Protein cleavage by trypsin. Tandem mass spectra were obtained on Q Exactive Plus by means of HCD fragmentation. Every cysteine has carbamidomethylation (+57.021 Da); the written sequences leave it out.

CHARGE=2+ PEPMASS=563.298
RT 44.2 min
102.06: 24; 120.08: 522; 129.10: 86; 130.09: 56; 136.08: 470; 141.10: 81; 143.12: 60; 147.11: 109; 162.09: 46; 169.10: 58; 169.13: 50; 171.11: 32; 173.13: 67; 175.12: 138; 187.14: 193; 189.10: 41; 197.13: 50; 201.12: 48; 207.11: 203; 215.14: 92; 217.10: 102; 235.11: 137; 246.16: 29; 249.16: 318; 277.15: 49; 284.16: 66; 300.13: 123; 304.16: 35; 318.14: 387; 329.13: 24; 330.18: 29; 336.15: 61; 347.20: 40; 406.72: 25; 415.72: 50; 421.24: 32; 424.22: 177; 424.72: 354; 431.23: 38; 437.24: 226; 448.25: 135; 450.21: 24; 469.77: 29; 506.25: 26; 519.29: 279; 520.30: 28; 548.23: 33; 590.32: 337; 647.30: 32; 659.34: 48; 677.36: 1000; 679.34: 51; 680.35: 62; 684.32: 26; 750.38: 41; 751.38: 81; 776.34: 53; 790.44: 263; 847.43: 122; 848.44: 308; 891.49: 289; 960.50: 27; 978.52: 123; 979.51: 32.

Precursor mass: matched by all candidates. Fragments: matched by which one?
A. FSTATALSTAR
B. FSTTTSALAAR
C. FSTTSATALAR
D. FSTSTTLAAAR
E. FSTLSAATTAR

FSTLSAATTAR, option E.

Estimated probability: 99%
Peaks accounted for: 677.36 y7, 120.08 Imm-F, 318.14 b3-H2O, 590.32 y6, 891.49 y9, 519.29 y5, 790.44 y8, 437.24 y9-H2O++, 207.11 a2, 187.14 internal-TL-CO, 175.12 y1, 235.11 b2, 448.25 y4, 978.52 y10, 217.10 b2-H2O, 215.14 internal-TL, 173.13 internal-LS-CO, 336.15 b3, 197.13 internal-TL-H2O, 201.12 internal-LS, 659.34 y7-H2O, 347.20 y3, 431.23 b4-H2O, 246.16 y2, 330.18 y3-NH3, 960.50 y10-H2O